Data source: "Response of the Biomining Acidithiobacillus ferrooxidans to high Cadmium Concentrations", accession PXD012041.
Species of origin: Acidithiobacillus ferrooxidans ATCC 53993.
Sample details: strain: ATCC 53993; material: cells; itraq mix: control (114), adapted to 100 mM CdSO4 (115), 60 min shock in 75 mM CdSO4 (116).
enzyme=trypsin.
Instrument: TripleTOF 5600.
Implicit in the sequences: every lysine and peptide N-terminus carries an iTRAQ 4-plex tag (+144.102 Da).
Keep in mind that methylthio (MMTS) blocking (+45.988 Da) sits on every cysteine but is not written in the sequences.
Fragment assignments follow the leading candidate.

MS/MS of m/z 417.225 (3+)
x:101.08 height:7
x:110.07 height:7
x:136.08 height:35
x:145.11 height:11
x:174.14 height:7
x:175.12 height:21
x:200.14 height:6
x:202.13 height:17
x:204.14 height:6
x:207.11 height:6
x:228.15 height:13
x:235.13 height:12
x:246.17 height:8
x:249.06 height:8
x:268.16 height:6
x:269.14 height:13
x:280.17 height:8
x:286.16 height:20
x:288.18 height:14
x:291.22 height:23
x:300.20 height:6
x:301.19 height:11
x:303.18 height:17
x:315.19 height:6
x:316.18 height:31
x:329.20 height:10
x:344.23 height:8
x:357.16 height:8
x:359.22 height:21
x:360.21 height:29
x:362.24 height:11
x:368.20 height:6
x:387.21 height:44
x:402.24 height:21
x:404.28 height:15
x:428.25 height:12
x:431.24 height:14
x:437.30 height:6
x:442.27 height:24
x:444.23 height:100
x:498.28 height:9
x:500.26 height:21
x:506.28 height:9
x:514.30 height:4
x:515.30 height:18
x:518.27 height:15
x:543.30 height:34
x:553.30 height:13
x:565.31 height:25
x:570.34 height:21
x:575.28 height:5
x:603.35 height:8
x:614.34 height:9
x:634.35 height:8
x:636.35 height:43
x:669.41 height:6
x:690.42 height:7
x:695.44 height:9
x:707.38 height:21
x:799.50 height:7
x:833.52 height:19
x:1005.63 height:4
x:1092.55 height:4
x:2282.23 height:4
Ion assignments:
175.12,y1+ +R
402.24,y3+ +VQ
565.31,y4+ +Y
636.35,y5+ +A
707.38,y6+ +A
202.13,b1+ +G
316.18,b2+ +N
387.21,b3+ +A
444.23,b4+ +G
543.30,b5+ +V
614.34,b6+ +A
288.18,a2+
359.22,a3+
136.08,immonium Y
145.11,cleaved tag
Ranked matches:
- GNAGVAAYVQR (confident)
Modifications: only the fixed ones
Molecular formula: C51[13C]3H88N17[15N]O16
Theoretical neutral mass: 1248.6697 Da
Backbone bonds with an ion: 9 of 10
Source protein: Phosphate-binding protein PstS (DN052_01215, A0A2W1K5F7)
Organism: Acidithiobacillus ferrooxidans
Precursor neutral mass: 1248.653 Da
Residues whose order the peaks leave open: V9-Q10